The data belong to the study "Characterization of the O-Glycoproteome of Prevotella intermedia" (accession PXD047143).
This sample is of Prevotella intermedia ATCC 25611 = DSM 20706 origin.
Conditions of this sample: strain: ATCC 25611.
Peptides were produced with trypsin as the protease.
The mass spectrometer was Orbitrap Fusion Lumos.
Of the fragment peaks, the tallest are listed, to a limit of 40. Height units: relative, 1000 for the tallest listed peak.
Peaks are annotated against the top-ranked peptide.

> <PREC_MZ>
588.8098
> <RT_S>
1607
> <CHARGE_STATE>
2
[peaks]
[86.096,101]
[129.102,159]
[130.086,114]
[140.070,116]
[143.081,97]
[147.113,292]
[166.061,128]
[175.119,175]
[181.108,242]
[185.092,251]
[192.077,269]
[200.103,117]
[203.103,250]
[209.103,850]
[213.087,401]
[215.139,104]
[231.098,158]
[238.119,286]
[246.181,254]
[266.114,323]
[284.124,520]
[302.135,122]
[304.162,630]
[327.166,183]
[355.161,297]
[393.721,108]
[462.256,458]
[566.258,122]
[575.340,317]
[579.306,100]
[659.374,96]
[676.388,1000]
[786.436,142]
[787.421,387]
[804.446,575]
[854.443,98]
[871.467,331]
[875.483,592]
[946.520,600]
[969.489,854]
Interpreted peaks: L/I immonium 86.096, y1-H2O 129.102, y1-NH3 130.086, internal AA 143.081, y1 147.113, internal AQ 200.103, a2 203.103, b2-H2O 213.087, internal TL 215.139, b2 231.098, y2 246.181, b3-H2O 284.124, b3 302.135, b4-H2O 355.161, y7-H2O 2+ 393.721, y4 462.256, y5 575.340, y6 676.388, y7-H2O 786.436, y7-NH3 787.421, y7 804.446, y8 875.483, y9 946.520
Best candidate: ETAAQTLSEVK 0.99
PTMs: none
Formula: C49H85N13O20
Precursor mass error: +1.4 ppm